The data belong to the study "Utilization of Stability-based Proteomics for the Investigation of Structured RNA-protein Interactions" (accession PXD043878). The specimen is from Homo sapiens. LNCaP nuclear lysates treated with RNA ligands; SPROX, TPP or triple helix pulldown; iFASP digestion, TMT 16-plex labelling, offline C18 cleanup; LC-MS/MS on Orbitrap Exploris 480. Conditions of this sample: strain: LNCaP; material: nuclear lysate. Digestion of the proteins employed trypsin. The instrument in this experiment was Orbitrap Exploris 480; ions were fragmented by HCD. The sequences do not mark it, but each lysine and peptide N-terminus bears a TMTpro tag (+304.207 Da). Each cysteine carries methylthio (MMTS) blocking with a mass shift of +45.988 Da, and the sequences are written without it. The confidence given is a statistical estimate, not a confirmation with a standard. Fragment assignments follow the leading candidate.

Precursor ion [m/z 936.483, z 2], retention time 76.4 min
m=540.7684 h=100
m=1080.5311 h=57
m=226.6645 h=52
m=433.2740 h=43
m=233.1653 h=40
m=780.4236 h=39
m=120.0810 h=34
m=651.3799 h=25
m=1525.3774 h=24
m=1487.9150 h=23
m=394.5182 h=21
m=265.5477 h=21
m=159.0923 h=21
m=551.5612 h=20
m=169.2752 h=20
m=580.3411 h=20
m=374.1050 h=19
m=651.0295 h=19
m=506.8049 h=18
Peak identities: 1080.5311 b7; 433.2740 b1; 780.4236 b4; 120.0810 immonium F; 651.3799 b3; 580.3411 b2
Call: QFAEENGLLFLEAS
Estimated confidence: 0.90
Modified residues: only the fixed ones
Theoretical neutral mass: 1870.9637 Da
Intensity explained: 35%
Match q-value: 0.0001
Protein match: Ras-related protein Rab-14 (RAB14, P61106)
Organism: Homo sapiens
Peptide ends: one end was not made by the enzyme
Order not shown by the fragments: E5-G7, L8-S14